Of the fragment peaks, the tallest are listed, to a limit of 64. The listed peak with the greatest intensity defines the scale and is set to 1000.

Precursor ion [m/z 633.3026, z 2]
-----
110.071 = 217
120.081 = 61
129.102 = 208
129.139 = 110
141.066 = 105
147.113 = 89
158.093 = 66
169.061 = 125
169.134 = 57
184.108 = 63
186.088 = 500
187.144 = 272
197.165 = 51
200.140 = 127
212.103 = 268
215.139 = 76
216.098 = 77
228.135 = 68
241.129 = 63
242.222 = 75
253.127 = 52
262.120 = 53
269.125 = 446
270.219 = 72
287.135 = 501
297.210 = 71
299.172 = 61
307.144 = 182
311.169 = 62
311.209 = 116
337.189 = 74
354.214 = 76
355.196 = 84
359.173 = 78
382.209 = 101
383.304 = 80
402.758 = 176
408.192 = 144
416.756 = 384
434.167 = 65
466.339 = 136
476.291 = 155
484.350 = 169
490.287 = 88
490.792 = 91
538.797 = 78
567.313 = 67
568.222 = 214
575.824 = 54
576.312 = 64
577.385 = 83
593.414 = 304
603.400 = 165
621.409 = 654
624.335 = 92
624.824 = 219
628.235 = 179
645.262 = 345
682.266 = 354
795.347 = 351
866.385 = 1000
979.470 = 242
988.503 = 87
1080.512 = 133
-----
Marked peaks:
* 866.385 = y7
* 287.135 = b3
* 186.088 = b2
* 269.125 = b3-H2O
* 682.266 = y5
* 795.347 = y6
* 187.144 = int(TI-CO)
* 979.470 = y8
* 568.222 = y4
* 129.102 = y1-H2O
* 307.144 = y2
* 408.192 = y3
* 1080.512 = y9
* 200.140 = int(LN-CO)
* 169.061 = b2-NH3
* 382.209 = b4-H2O
* 147.113 = y1
* 216.098 = int(NT)
* 215.139 = int(TI)
* 228.135 = int(LN)
* 567.313 = b6-NH3
* 158.093 = a2
* 299.172 = int(ALN)
ID: ANTIALNC(+57.02)TC(+57.02)K (99%)
PTMs: carbamidomethylation on C8 and carbamidomethylation on C10
Elemental formula: C50H88N16O18S2
Mass error: +0.2 ppm
Bonds covered: 9 of 10
Specificity: one end was not made by the enzyme

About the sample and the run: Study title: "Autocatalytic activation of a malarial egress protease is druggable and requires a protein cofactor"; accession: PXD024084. Organism of origin: Plasmodium falciparum 3D7. The study examines how the malaria parasite egress protease SERA6 is activated at egress. Internally HA-tagged SERA6 (SERA6-mTAP) was immunoprecipitated from schizonts sampled over the course of egress. Coomassie-stained gel bands were analysed by peptide mapping to define the processed SERA6 species and co-purifying proteins. Schizont lysates were immunoprecipitated with anti-HA magnetic beads, separated by SDS-PAGE, and Coomassie bands were excised and digested in-gel with trypsin. Nano-LC on a C18 EasySpray column, DDA on an Orbitrap Fusion Lumos. Sample details: material: schizonts (in human erythrocytes); extract: anti-HA immunoprecipitate, SDS-PAGE gel band; fraction: gel band J. Digest: trypsin. Fragmentation: HCD; instrument: Orbitrap Fusion Lumos.